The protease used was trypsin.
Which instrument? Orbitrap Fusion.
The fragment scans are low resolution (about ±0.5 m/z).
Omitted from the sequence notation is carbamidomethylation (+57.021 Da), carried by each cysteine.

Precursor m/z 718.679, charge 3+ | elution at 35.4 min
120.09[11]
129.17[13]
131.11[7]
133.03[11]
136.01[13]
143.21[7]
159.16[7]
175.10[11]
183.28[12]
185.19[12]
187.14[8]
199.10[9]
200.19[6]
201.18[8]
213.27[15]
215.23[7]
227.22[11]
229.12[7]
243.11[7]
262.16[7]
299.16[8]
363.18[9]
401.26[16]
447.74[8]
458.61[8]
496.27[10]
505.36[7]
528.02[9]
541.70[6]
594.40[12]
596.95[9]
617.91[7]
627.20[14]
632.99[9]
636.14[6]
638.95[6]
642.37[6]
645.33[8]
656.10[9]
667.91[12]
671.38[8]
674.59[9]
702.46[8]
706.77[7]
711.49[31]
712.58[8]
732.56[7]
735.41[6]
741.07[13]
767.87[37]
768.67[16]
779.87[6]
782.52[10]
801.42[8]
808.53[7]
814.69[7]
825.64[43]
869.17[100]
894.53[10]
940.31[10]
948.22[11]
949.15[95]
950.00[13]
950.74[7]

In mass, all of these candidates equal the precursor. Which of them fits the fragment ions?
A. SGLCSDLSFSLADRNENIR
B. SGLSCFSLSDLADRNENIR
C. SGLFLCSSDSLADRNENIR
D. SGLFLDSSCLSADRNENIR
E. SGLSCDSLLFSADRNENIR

Choice A, SGLCSDLSFSLADRNENIR.

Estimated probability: 0.99
Ion assignments:
120.09  F immonium
175.10  y1
505.36  b5
528.02  b10++
594.40  y10++
645.33  y5
667.91  y11++
702.46  y12-H2O++
711.49  y12++
767.87  y13++
801.42  y6
825.64  y14++
869.17  y15++
949.15  y16++